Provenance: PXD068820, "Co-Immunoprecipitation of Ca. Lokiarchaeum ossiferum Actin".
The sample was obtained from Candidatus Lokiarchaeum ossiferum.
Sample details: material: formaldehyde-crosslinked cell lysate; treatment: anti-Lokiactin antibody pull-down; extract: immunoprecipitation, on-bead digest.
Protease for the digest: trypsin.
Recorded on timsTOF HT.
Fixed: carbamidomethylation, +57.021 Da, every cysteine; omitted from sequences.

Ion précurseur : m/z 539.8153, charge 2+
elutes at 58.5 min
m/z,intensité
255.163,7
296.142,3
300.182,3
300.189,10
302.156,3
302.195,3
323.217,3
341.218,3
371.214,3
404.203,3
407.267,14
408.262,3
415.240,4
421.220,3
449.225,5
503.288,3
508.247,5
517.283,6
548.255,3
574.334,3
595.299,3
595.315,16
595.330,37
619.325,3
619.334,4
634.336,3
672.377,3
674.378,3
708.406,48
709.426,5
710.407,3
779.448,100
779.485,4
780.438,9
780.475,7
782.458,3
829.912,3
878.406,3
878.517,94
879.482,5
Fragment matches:
300.189 → b3
302.156 → internal IGM
341.218 → internal VAIG
407.267 → y3
449.225 → internal IGMF
595.330 → y5
672.377 → b7
708.406 → y6
779.448 → y7
878.517 → y8
Candidate: SIVAIGMFLK
ID confidence: 0.99
Formula: C51H87N11O12S | Precursor error: -8.9 ppm | Protein: DRTGG domain-containing protein (NEF87_001704, A0ABY6HSH7) | Residues: 17-26 | Taxon: Candidatus Lokiarchaeum | Observed mass: 1077.616 Da | Order taken from the database: S1-I2, G6-M7, F8-K10